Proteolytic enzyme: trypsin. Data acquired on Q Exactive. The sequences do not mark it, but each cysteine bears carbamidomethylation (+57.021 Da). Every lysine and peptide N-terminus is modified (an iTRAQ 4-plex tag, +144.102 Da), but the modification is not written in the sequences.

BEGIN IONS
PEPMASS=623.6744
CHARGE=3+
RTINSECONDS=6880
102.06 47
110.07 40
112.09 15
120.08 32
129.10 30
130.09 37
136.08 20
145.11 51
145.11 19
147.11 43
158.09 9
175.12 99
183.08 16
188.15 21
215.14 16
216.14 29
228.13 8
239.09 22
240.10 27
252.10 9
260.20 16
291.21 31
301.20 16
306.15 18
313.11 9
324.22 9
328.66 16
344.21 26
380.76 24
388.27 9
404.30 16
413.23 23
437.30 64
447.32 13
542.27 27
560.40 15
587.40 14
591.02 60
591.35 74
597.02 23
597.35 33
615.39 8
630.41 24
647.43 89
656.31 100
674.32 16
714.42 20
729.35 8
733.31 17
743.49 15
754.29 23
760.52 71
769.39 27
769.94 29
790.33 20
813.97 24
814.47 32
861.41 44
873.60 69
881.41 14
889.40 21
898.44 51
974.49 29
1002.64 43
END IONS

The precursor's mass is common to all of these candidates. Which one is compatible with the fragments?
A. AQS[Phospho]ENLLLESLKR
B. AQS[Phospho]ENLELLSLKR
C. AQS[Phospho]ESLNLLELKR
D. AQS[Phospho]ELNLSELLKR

B. Looking at matched b and y ions, we get 10 for A, 14 for B, 6 for C and 7 for D.

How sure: 0.99
What each peak is: [(102.06, "imm E"), (112.09, "imm R-NH3"), (145.11, "whole tag"), (158.09, "y1-NH3"), (175.12, "y1"), (188.15, "a1"), (216.14, "b1"), (228.13, "internal NL"), (324.22, "y4²⁺"), (344.21, "b2"), (380.76, "y5²⁺"), (413.23, "b3-H3PO4"), (437.30, "y6²⁺"), (447.32, "y2"), (542.27, "b4-H3PO4"), (560.40, "y3"), (591.02, "prec-H3PO4³⁺"), (591.35, "prec-H3PO4³⁺ isotope"), (615.39, "y9²⁺"), (630.41, "y4-NH3"), (647.43, "y4"), (656.31, "b5-H3PO4"), (714.42, "y11-H3PO4²⁺"), (743.49, "y5-NH3"), (754.29, "b5"), (760.52, "y5"), (769.39, "b6-H3PO4"), (873.60, "y6"), (898.44, "b7-H3PO4"), (1002.64, "y7")]